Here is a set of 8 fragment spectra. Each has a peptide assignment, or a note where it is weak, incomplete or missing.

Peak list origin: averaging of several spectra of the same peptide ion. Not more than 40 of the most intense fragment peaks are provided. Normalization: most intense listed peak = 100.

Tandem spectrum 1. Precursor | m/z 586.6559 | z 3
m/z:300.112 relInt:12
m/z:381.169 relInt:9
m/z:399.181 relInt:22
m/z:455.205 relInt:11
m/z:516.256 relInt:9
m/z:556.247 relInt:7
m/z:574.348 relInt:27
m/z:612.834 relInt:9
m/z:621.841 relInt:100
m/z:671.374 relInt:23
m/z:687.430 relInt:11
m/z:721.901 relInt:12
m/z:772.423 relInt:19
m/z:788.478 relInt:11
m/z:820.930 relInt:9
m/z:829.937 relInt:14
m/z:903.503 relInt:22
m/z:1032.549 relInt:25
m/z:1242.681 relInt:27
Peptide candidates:
1) VDTTVPIEDTIGELKK, 99%
Mods: none
Monoisotopic mass: 1756.9458 Da
Peak annotations: 399.181 is b4-18 | 455.205 is int PIED | 516.256 is b5 | 556.247 is int PIEDT | 574.348 is y5 | 612.834 is y11-18^2 | 621.841 is y11^2 | 671.374 is y12^2 | 687.430 is y6 | 721.901 is y13^2 | 772.423 is y14^2 | 788.478 is y7 | 820.930 is y15-18^2 | 829.937 is y15^2 | 903.503 is y8 | 1032.549 is y9 | 1242.681 is y11

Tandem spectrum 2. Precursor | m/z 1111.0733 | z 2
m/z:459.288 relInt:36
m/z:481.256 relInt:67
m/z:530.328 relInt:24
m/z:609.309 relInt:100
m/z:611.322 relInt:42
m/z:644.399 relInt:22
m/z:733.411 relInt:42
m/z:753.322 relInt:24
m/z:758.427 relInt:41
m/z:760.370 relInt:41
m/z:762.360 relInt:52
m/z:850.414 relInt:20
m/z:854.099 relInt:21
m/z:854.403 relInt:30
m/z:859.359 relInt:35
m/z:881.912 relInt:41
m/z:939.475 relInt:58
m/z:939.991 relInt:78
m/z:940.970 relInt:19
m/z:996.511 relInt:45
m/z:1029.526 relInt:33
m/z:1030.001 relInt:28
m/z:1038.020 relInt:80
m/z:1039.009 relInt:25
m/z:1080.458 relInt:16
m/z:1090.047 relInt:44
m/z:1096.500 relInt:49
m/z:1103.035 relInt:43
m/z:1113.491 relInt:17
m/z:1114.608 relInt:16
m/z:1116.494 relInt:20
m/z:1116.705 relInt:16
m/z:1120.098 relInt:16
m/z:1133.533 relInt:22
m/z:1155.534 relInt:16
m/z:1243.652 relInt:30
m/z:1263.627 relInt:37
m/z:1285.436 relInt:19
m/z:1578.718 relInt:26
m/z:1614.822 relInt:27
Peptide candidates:
1) VMIHQPSGGAQGQATDIAIQAK, 90%
Mods: none
Monoisotopic mass: 2220.1321 Da
Peak annotations: 459.288 is y4 | 481.256 is b4 | 530.328 is y5 | 609.309 is b5 | 758.427 is y7 | 850.414 is b8 | 881.912 is b18^2 | 939.475 is y19^2 | 939.991 is y19^2 isotope | 1038.020 is b21^2 | 1243.652 is y12 | 1578.718 is b16

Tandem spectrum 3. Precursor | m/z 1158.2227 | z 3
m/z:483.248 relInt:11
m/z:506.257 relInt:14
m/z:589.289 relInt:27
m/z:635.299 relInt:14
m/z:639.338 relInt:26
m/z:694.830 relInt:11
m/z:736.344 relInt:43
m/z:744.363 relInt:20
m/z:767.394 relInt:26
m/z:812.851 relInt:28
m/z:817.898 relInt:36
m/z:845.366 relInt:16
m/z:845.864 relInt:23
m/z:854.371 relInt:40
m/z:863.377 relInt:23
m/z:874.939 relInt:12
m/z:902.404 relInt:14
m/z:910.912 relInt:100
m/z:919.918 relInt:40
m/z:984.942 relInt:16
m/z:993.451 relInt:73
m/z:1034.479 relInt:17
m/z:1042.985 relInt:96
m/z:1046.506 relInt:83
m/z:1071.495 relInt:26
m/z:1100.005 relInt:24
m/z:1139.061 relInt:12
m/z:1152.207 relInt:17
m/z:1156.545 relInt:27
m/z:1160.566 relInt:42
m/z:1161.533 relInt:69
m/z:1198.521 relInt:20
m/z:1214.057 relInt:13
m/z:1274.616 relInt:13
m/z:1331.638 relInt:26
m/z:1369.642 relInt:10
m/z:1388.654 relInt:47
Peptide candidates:
1) VPSAQGVQSDNDPNNTTIFVGGLDPNVTEDMLK, 90%
Mods: none
Monoisotopic mass: 3471.6464 Da
Peak annotations: 483.248 is b5 | 506.257 is y4 | 635.299 is y5 | 639.338 is b7 | 694.830 is y13^2 | 736.344 is y6 | 744.363 is y14^2 | 767.394 is b8 | 817.898 is y15^2 | 1046.506 is y9 | 1152.207 is precursor-18^3 | 1161.533 is y10 | 1198.521 is b12 | 1274.616 is y11 | 1331.638 is y12 | 1388.654 is y13

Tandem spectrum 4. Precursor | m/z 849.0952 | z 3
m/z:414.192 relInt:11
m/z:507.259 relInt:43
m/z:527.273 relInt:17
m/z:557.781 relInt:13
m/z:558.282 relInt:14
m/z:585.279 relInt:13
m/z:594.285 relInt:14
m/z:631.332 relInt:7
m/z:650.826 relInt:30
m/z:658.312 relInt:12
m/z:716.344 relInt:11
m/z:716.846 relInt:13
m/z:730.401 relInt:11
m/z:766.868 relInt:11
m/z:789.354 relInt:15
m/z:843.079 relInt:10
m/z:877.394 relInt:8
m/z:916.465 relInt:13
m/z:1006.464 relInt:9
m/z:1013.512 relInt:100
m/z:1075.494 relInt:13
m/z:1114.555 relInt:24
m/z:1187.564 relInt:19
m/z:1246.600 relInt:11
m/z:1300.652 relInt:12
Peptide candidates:
1) VAGDAIMMSPTLIMTPGEVDELVR, 90%
Mods: none
Monoisotopic mass: 2544.2638 Da
Peak annotations: 414.192 is b5 | 507.259 is y9^2 | 527.273 is b6 | 557.781 is y10^2 | 558.282 is y10^2 isotope | 631.332 is y5 | 658.312 is b7 | 730.401 is y6 | 789.354 is b8 | 843.079 is precursor-18^3 | 916.465 is y8 | 1013.512 is y9 | 1114.555 is y10 | 1187.564 is b12 | 1300.652 is b13

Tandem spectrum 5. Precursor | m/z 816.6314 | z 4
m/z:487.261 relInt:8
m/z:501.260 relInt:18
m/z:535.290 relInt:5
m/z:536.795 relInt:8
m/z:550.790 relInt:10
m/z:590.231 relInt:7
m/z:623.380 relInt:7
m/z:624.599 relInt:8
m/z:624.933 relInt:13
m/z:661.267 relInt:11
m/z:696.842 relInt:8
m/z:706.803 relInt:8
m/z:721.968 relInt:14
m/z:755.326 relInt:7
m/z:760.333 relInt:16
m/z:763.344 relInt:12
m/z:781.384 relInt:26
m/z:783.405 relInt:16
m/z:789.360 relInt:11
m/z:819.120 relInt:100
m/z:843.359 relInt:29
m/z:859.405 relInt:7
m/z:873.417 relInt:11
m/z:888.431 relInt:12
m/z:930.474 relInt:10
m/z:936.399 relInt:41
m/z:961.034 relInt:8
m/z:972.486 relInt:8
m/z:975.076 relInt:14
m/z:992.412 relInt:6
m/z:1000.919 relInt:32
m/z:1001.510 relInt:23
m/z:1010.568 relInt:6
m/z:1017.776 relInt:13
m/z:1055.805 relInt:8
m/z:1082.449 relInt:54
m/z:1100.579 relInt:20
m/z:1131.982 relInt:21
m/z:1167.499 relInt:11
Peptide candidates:
1) VLKPGQC(cam)FAVYEWC(cam)ITDHYDPNNATHK, 99%
Mods: carbamidomethylation on C7 and carbamidomethylation on C14
Monoisotopic mass: 3262.4964 Da
Peak annotations: 501.260 is b9^2 | 550.790 is b10^2 | 590.231 is int PGQC(cam)F | 623.380 is b6 | 624.599 is y15^3 | 624.933 is y15^3 isotope | 661.267 is int PGQC(cam)FA | 696.842 is b12^2 | 706.803 is y12^2 | 721.968 is y17^3 | 763.344 is y13^2 | 781.384 is y7 | 783.405 is b7 | 843.359 is y14^2 | 930.474 is b8 | 936.399 is y15^2 | 975.076 is y24^3 | 992.412 is y16-17^2 | 1000.919 is y16^2 | 1001.510 is b9 | 1017.776 is y25^3 | 1082.449 is y17^2 | 1100.579 is b10 | 1131.982 is y18^2 | 1167.499 is y19^2

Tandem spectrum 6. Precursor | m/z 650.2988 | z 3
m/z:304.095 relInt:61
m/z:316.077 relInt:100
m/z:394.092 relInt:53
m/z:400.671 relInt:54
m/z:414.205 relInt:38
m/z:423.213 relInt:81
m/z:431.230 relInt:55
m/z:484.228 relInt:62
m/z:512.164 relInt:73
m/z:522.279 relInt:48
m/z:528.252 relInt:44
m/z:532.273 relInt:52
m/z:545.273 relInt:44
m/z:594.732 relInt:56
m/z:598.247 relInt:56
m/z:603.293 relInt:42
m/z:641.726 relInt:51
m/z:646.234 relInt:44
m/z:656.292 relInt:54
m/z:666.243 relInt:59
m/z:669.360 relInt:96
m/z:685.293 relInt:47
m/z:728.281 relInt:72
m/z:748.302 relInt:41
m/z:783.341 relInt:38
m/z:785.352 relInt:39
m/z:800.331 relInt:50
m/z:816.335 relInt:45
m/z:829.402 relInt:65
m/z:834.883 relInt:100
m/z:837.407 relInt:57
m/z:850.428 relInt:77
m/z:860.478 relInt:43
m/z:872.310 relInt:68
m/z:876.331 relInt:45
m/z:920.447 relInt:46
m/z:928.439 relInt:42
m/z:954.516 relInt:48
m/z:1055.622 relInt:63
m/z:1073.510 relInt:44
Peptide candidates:
1) VEMVNDGMQEFFVEFK, 90%
Mods: none
Monoisotopic mass: 1947.8747 Da
Peak annotations: 423.213 is y3 | 522.279 is y4 | 528.252 is y8-18^2 | 669.360 is y5 | 728.281 is b7-17 | 876.331 is b8 | 928.439 is y7-17 | 1073.510 is y8

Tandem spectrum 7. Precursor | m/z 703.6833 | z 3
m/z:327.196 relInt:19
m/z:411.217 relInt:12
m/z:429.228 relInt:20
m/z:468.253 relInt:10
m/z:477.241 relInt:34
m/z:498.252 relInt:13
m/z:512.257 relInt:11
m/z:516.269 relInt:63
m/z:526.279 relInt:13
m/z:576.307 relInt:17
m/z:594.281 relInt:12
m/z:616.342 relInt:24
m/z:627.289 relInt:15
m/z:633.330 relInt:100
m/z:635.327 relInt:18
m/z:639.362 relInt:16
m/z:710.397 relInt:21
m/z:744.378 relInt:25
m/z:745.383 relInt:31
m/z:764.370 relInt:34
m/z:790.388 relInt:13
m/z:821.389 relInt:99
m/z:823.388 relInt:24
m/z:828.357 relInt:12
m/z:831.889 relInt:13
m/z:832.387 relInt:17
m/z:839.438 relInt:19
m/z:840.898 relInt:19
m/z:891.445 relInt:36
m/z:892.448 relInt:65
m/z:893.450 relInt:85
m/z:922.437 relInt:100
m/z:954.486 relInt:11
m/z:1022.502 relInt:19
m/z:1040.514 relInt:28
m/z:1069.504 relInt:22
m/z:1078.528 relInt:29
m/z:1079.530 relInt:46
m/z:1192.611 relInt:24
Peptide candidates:
1) VLDTPIAENSFTGMGVGAAMK, 99%
Mods: none
Monoisotopic mass: 2108.0282 Da
Peak annotations: 411.217 is b4-18 | 429.228 is b4 | 477.241 is y5 | 526.279 is b5 | 576.307 is y6 | 633.330 is y7 | 639.362 is b6 | 710.397 is b7 | 764.370 is y8 | 821.389 is y9 | 831.889 is y17-18^2 | 832.387 is y17-17^2 | 839.438 is b8 | 840.898 is y17^2 | 922.437 is y10 | 1022.502 is b10-18 | 1040.514 is b10 | 1069.504 is y11

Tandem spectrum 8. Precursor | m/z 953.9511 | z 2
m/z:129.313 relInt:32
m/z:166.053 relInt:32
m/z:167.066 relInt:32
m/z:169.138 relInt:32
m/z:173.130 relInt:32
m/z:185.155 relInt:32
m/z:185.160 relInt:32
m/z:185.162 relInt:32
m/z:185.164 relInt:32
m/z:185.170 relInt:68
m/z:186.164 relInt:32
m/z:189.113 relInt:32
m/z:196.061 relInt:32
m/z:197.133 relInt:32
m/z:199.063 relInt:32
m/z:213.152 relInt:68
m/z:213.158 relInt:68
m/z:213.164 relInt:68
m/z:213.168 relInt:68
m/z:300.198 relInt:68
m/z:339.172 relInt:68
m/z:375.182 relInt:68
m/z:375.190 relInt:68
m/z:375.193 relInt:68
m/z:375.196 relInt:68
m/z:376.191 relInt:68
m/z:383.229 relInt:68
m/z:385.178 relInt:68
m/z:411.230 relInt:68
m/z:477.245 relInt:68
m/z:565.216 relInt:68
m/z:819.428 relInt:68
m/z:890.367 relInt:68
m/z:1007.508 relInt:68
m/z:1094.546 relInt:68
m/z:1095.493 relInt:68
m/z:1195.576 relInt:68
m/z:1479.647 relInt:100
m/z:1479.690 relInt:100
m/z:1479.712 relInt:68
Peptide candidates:
1) VLSEPDATSGM(ox)TELTPDK, 55%
2) VLSEPDATSGMTELTP(ox)DK, 35%
Too few site-determining ions to place the modification firmly.
Peak annotations for the first candidate: 185.164 is a2 | 213.158 is b2 | 300.198 is b3 | 411.230 is b4-18 | 1007.508 is y9 | 1094.546 is y10 | 1195.576 is y11

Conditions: The sample analysed here came from Zea mays. The experiment used CID for fragmentation.